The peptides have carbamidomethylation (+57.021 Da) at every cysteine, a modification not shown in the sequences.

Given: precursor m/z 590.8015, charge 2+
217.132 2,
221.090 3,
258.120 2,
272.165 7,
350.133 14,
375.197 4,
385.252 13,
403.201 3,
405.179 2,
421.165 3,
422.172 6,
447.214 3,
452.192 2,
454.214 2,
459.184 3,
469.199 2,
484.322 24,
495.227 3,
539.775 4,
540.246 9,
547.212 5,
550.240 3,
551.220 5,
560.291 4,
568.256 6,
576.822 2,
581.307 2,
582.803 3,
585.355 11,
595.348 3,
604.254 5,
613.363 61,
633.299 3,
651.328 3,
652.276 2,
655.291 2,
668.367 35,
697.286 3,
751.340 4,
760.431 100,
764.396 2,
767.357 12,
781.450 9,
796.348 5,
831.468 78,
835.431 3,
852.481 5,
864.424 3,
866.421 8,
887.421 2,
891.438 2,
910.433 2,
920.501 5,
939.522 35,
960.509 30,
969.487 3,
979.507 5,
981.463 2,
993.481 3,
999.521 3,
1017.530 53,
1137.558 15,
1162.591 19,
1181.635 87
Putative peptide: YGEAFEVIPR - 99%
Formula: C55H81N13O16
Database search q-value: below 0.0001
From protein: T-complex protein 1 subunit theta (PDIGIT_LOCUS7537, A0A9W4XVG0)
Position in protein: 441-450
Taxon: Periconia digitata
Precursor neutral mass: 1179.588 Da
Peak labels:
- 385.25: y_3
- 484.32: y_4
- 613.36: y_5
- 760.43: y_6
- 831.47: y_7
- 960.51: y_8
- 1017.53: y_9
- 221.09: b_2
- 350.13: b_3
- 421.17: b_4
- 796.35: b_7
- 595.35: y_5-H2O
- 999.52: y_9-H2O

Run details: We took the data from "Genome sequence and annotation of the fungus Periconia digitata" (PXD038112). Species sampled: Periconia digitata. Recorded for this sample: strain: Y3 (CNCM I-4278); material: mycelium. The enzyme used for digestion was trypsin. Note that the instrument was timsTOF Pro.